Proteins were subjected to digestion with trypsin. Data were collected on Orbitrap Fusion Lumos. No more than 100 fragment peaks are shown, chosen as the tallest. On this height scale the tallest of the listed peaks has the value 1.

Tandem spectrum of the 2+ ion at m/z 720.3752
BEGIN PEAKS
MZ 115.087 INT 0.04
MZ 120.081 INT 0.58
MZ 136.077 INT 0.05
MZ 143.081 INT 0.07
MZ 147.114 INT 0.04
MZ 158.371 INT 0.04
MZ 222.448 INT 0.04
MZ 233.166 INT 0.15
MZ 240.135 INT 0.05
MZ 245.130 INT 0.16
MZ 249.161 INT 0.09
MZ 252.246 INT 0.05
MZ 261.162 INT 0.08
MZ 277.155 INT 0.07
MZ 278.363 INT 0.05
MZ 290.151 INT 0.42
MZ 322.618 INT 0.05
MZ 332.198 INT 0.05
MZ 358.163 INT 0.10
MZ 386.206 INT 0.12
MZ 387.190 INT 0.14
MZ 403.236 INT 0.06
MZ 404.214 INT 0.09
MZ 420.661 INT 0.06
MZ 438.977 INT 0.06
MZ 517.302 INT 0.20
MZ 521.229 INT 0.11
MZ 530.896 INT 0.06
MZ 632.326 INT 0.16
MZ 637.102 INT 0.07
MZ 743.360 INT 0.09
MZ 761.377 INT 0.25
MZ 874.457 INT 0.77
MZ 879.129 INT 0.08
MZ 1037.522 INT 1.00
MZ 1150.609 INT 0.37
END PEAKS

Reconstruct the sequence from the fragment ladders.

The neutral mass is 1438.736 Da for the 2+ precursor at m/z 720.3752.

From the C-terminus, the y series, with water plus one proton (19.018) as its origin:
y1 147.114: +128.096 = K
y3 404.214: +257.100 = a gap consistent with A + W, or C(+57.02) + P, or E + Q
y4 517.302: +113.088 = L/I
y5 632.326: +115.024 = D
y6 761.377: +129.051 = E
y7 874.457: +113.080 = L/I
y8 1037.522: +163.065 = Y
y9 1150.609: +113.087 = L/I
The gap from the last y ion to the whole peptide (MH+) is 289.13, which corresponds to a gap (residues unknown)

The b ladder begins at 1.007 (a proton) and is read from the N-terminus:
b2 143.081: +142.074 = a gap consistent with A + A
b3 290.151: +147.070 = F
b4 403.236: +113.085 = L/I

Combined: [142.074 Da]FLYLEDL[257.100 Da]K. These steps give only the mass of each gap. L stands for leucine or isoleucine, which have the same mass.

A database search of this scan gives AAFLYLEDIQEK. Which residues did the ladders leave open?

- AA: calculated 142.074, observed 142.074
- QE: calculated 257.101, observed 257.100
Calculated mass 1438.734 Da; observed 1438.736 Da.

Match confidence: 99%
Matched peaks:
* 1037.522 = y8
* 874.457 = y7
* 120.081 = F immonium
* 290.151 = b3
* 1150.609 = y9
* 761.377 = y6
* 517.302 = y4
* 632.326 = y5
* 233.166 = int FL-CO
* 387.190 = y3-NH3
* 386.206 = y3-H2O
* 521.229 = int YLED
* 358.163 = int LED
* 249.161 = int LY-CO
* 404.214 = y3
* 743.360 = y6-H2O
* 261.162 = int FL
* 277.155 = int LY
* 143.081 = b2
* 403.236 = b4
* 332.198 = int AFL
* 136.077 = Y immonium
* 115.087 = a2
* 147.114 = y1